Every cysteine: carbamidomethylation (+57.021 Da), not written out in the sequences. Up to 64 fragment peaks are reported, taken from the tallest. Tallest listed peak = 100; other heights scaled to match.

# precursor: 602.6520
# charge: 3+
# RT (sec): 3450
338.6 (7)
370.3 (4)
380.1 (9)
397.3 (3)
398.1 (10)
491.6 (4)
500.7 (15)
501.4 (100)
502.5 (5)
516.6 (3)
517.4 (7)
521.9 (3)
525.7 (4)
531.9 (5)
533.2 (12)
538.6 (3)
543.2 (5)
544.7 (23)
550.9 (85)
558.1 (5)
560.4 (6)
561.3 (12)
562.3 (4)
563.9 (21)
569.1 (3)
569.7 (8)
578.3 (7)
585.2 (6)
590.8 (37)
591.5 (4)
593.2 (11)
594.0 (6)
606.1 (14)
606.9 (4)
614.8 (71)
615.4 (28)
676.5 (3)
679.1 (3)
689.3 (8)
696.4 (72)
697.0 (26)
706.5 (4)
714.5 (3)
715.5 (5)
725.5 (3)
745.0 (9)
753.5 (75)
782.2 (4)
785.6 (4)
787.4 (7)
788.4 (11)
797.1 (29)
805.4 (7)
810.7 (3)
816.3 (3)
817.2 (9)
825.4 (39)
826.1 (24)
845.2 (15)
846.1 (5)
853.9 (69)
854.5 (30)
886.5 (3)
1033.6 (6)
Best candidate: VGGSNYQVPVEVR[+10.0083]PER[+10.0083]
How sure: confident, 99%
Not ruled out: none in contention
PTMs: a heavy SILAC label on R13 and a heavy SILAC label on R16
Elemental formula: C65[13C]12H124N16[15N]8O25
Bond coverage: 8 of 15
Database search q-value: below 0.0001
Protein: Small ribosomal subunit protein uS7 (rpsG, A6QEJ8)
Precursor neutral mass: 1804.934 Da
Matched peaks:
b5-H2O 397.3
b5-NH3 398.1
y8^2 or b10^2 501.4
y9^2 or y14^3 550.9
b6-NH3 561.3
b6-NH3 iso1 562.3
y15^3 569.7
b6 578.3
y10^2 614.8
y5 676.5
y11^2 696.4
b7 706.5
y12^2 753.5
y13^2 797.1
y14^2 825.4
y15^2 853.9
y7-H2O 886.5

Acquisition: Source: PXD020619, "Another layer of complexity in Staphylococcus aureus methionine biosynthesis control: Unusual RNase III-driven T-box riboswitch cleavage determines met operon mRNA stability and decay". Sampled organism(s): Staphylococcus aureus subsp. aureus str. Newman. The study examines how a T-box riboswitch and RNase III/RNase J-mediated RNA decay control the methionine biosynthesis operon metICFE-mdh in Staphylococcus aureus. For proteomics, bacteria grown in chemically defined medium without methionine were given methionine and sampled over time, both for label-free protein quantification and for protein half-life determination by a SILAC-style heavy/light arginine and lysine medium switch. Peptides were generated by digestion with trypsin. MS2 fragmentation method: CID. Expect fragment mass errors of up to 0.5 m/z.